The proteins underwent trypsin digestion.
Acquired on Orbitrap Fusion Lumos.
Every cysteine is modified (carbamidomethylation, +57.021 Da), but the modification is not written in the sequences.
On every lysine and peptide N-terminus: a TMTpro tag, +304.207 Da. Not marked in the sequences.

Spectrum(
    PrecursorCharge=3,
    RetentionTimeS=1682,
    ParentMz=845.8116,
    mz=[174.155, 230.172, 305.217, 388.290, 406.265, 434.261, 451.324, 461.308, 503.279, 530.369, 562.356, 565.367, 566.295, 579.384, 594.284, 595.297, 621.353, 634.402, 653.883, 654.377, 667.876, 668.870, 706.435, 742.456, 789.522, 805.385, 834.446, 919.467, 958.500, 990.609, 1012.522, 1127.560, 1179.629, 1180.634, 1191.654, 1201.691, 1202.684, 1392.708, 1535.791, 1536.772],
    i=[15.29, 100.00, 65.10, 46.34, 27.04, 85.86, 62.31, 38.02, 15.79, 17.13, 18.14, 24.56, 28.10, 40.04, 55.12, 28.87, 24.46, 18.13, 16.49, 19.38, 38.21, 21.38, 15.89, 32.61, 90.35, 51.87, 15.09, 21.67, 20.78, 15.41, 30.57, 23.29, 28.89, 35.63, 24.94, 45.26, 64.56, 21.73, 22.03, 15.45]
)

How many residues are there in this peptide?
The peptide is 14 residues long.

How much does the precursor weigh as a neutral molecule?
Neutral mass = 3 × (m/z − 1.00728) = 2534.413 Da.

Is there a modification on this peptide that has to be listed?
None.

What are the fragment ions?
305.217 cleaved tag | 406.265 a(1) | 434.261 b(1) | 451.324 y(1) | 562.356 y(2)-NH3 | 566.295 a(2) | 579.384 y(2) | 594.284 b(2) | 667.876 b(6)^2+ | 789.522 y(4) | 805.385 b(4) | 1201.691 y(8) | 1202.684 y(8) iso1

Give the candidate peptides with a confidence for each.
ECPNPKPDEAPLQK
Posterior probability: 99%